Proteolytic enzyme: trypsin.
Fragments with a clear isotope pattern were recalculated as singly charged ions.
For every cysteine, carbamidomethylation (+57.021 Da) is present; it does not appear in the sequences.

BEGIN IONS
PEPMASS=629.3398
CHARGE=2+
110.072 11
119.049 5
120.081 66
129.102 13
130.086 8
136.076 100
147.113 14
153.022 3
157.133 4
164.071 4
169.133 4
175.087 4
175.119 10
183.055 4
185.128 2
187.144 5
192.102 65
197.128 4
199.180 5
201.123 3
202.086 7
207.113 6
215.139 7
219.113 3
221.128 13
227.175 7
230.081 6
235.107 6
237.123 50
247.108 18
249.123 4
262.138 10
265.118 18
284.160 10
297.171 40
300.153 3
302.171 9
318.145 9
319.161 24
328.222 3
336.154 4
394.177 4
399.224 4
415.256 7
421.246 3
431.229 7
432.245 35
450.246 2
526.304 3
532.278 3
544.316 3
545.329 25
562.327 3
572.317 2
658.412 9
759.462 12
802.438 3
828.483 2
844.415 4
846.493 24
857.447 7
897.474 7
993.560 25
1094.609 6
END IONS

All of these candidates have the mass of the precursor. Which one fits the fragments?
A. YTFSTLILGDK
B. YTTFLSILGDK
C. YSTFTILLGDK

A: YTFSTLILGDK. Ion matches (b and y): 11 for A, 8 for B and 8 for C.

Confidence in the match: very high, 99%
Peaks accounted for: 120.081 (imm(F)) | 129.102 (y(1)-18) | 130.086 (y(1)-17) | 136.076 (imm(Y)) | 147.113 (y(1)) | 187.144 (int(TL-28)) | 197.128 (int(TL-18)) | 199.180 (int(LI-28)) | 207.113 (int(FS-28)) | 215.139 (int(TL)) | 221.128 (int(TF-28)) | 227.175 (int(LI)) | 235.107 (int(FS)) | 237.123 (a(2)) | 247.108 (b(2)-18) | 249.123 (int(TF)) | 262.138 (y(2)) | 265.118 (b(2)) | 284.160 (int(STL-18)) | 302.171 (int(STL)) | 318.145 (int(TFS-18)) | 319.161 (y(3)) | 328.222 (int(TLI)) | 336.154 (int(TFS)) | 394.177 (b(3)-18) | 399.224 (int(ILGD)) | 415.256 (int(STLI)) | 432.245 (y(4)) | 545.329 (y(5)) | 658.412 (y(6)) | 759.462 (y(7)) | 828.483 (y(8)-18) | 846.493 (y(8)) | 993.560 (y(9)) | 1094.609 (y(10))